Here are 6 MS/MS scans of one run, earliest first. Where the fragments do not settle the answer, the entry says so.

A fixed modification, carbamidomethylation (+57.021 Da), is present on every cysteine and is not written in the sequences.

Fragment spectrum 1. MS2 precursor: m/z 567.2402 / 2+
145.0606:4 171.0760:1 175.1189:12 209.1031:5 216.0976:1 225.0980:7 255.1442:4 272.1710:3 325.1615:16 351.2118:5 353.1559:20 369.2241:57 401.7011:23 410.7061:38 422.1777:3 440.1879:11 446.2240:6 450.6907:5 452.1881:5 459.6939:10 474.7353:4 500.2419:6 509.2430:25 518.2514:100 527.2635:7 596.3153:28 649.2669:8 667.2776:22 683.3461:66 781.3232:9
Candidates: {"SGAHSSAS(ph)PPR": "55%", "SGAHSS(ph)ASPPR": "40%"}
The fragments leave the site open.
Peak assignments, taking the likeliest candidate:
- b(2), 145.0606
- y(1), 175.1189
- internal-AH, 209.1031
- b(3), 216.0976
- internal-HS, 225.0980
- y(2)-NH3, 255.1442
- y(2), 272.1710
- a(4), 325.1615
- y(3)-H2O, 351.2118
- b(4), 353.1559
- y(3), 369.2241
- y(8)-H3PO4^2, 410.7061
- b(5)-H2O, 422.1777
- b(5), 440.1879
- y(9)-H3PO4^2, 446.2240
- y(8)-H2O^2, 450.6907
- y(8)^2, 459.6939
- y(10)-H3PO4^2, 474.7353
- p-H3PO4^2, 518.2514
- y(6)-H3PO4, 596.3153
- b(8)-H3PO4, 667.2776
- y(7)-H3PO4, 683.3461
- y(7), 781.3232

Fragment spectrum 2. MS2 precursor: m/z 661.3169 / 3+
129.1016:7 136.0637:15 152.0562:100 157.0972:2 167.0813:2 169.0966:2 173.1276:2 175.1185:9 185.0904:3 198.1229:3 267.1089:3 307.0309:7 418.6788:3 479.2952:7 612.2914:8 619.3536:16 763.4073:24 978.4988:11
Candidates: {"KS(ph)PLAQDSPSQGSPALYR": "75%", "KSPLAQDS(ph)PSQGSPALYR": "10%"}
The fragments leave the site open.
Peak assignments, taking the likeliest candidate:
- y(1), 175.1185
- b(2)-H3PO4, 198.1229
- b(5)-H3PO4, 479.2952
- y(5), 619.3536
- y(7), 763.4073
- y(9), 978.4988

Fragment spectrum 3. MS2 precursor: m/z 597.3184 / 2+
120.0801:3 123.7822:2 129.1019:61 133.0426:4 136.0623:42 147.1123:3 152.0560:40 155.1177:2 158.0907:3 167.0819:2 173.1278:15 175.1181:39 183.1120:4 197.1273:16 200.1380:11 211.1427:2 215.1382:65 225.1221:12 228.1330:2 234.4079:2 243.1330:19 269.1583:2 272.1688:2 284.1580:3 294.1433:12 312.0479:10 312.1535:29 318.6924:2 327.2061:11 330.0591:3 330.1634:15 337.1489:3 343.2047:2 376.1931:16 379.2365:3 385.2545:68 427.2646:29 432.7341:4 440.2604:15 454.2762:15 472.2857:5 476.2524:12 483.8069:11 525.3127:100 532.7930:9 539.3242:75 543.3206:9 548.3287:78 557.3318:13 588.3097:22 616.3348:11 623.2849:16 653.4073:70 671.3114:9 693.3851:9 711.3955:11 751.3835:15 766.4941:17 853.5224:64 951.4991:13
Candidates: {"ELSLKAS(ph)PLR": "99%"}
Peak assignments:
- y(1)-NH3, 158.0907
- y(1), 175.1181
- internal-KA, 200.1380
- internal-PL, 211.1427
- a(2), 215.1382
- b(2)-H2O, 225.1221
- b(2), 243.1330
- y(6)-H3PO4^2, 327.2061
- b(3), 330.1634
- y(6)^2, 376.1931
- y(3), 385.2545
- y(8)-H3PO4^2, 427.2646
- y(7)^2, 432.7341
- y(4)-H3PO4, 454.2762
- y(8)^2, 476.2524
- y(9)-H3PO4^2, 483.8069
- y(5)-H3PO4, 525.3127
- y(9)^2, 532.7930
- p-H3PO4^2, 548.3287
- p-H2O^2, 588.3097
- y(5), 623.2849
- y(6)-H3PO4, 653.4073
- b(7)-H3PO4, 711.3955
- y(6), 751.3835
- y(7)-H3PO4, 766.4941
- y(8)-H3PO4, 853.5224
- y(8), 951.4991

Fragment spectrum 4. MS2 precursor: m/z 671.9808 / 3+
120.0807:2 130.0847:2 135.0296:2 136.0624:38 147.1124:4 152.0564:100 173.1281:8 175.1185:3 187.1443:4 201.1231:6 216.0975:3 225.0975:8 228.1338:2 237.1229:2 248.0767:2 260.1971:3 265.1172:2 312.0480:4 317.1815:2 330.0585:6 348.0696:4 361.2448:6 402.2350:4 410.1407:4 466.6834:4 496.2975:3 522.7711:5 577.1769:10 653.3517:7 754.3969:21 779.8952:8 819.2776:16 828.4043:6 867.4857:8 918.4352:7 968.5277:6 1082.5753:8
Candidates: {"HSS(ph)GQQNLNTITYETLK": "90%", "HS(ph)SGQQNLNTITYETLK": "5%"}
The fragments leave the site open.
Peak assignments, taking the likeliest candidate:
- y(1)-NH3, 130.0847
- y(1), 147.1124
- b(2), 225.0975
- y(2), 260.1971
- y(3), 361.2448
- b(7)^2, 410.1407
- b(8)^2, 466.6834
- b(5), 577.1769
- y(5), 653.3517
- y(6), 754.3969
- b(7), 819.2776
- y(7), 867.4857
- y(8), 968.5277
- y(9), 1082.5753

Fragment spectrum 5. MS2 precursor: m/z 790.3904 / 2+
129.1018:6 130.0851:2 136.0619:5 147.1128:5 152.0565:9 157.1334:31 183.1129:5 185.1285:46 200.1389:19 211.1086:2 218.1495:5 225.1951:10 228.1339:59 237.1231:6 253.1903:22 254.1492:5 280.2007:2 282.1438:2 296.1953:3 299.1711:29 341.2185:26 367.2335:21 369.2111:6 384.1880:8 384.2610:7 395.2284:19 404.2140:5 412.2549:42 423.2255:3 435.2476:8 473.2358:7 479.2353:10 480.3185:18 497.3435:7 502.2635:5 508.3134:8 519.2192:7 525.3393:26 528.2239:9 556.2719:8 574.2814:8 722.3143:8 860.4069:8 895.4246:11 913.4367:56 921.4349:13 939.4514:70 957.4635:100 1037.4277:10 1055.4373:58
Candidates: {"ALLNLPGTQTS(ph)GEAK": "90%", "ALLNLPGTQT(ph)SGEAK": "10%"}
The fragments leave the site open.
Peak assignments, taking the likeliest candidate:
- y(1)-H2O, 129.1018
- y(1)-NH3, 130.0851
- y(1), 147.1128
- a(2), 157.1334
- b(2), 185.1285
- y(2)-H2O, 200.1389
- y(2), 218.1495
- internal-LN, 228.1339
- b(3)-H2O, 280.2007
- internal-LLN, 341.2185
- internal-LPGT, 369.2111
- internal-PGTQ, 384.1880
- a(4), 384.2610
- b(4)-NH3, 395.2284
- y(4), 404.2140
- b(4), 412.2549
- y(5)-H3PO4, 473.2358
- y(10)-H3PO4^2, 479.2353
- a(5), 497.3435
- b(5)-NH3, 508.3134
- y(10)-H2O^2, 519.2192
- b(5), 525.3393
- y(10)^2, 528.2239
- y(6)-H3PO4, 574.2814
- y(9)-H3PO4, 860.4069
- y(10)-H3PO4, 957.4635
- y(10)-H2O, 1037.4277
- y(10), 1055.4373

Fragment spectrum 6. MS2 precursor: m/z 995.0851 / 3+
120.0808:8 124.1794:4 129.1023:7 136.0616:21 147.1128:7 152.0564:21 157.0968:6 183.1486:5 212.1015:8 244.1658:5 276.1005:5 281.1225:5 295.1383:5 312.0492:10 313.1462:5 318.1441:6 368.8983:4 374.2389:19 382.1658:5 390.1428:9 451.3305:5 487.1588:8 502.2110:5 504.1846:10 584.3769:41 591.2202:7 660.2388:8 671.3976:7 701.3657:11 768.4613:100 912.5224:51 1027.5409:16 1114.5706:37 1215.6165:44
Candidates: {"M(ox)QNNSS(ph)PSIS(ph)PNTSFTSDGSPSPLGGIK": "45%", "M(ox)QNNSSPS(ph)IS(ph)PNTSFTSDGSPSPLGGIK": "15%", "M(ox)QNNSSPSIS(ph)PNTS(ph)FTSDGSPSPLGGIK": "10%", "M(ox)QNNSS(ph)PS(ph)ISPNTSFTSDGSPSPLGGIK": "5%"}
The fragments leave the site open.
Peak assignments, taking the likeliest candidate:
- F immonium, 120.0808
- y(1)-H2O, 129.1023
- y(1), 147.1128
- b(2)-CH4SO, 212.1015
- y(5)^2, 244.1658
- b(2), 276.1005
- y(4), 374.2389
- b(3), 390.1428
- b(4)-NH3, 487.1588
- b(4), 504.1846
- y(6), 584.3769
- b(5), 591.2202
- b(6)-H3PO4, 660.2388
- y(8), 768.4613
- y(10), 912.5224
- y(11), 1027.5409
- y(12), 1114.5706
- y(13), 1215.6165

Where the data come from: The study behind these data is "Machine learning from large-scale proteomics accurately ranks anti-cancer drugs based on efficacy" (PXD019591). The material is from Homo sapiens. Recorded for this sample: material: cancer cell line. Enzymatic digestion was performed using trypsin. The experiment used Q Exactive Plus as its mass spectrometer.